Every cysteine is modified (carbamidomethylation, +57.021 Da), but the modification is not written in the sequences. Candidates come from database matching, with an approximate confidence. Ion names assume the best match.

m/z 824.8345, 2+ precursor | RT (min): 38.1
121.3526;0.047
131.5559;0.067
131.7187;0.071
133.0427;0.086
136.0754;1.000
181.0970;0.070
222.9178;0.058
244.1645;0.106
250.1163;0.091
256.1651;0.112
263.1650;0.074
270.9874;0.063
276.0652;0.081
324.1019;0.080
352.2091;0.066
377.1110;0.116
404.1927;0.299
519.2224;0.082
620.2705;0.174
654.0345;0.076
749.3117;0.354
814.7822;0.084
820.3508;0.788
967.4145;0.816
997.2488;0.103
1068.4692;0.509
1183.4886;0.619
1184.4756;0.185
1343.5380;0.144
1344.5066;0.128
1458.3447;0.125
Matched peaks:
244.16 y2
404.19 y3
519.22 y4
620.27 y5
749.31 y6
820.35 y7
967.41 y8
1068.47 y9
1183.49 y10
1343.54 y11
276.07 CD internal
324.10 YC internal
377.11 CDT internal
133.04 Imm-C(cam)
136.08 Imm-Y
Rank 1: AAYCDTFAETDCPK, confident, 99%
Molecular formula: C69H101N17O26S2 | Monoisotopic mass: 1647.6545 Da | Intensity explained: 79% | Cleavages seen: 10 of 13 | Observed mass: 1647.654 Da | Specificity: one end was not made by the enzyme

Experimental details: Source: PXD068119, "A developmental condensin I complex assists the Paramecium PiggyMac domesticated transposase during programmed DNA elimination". The sample derives from Paramecium tetraurelia. Digested with trypsin. Spectra from timsTOF Pro 2.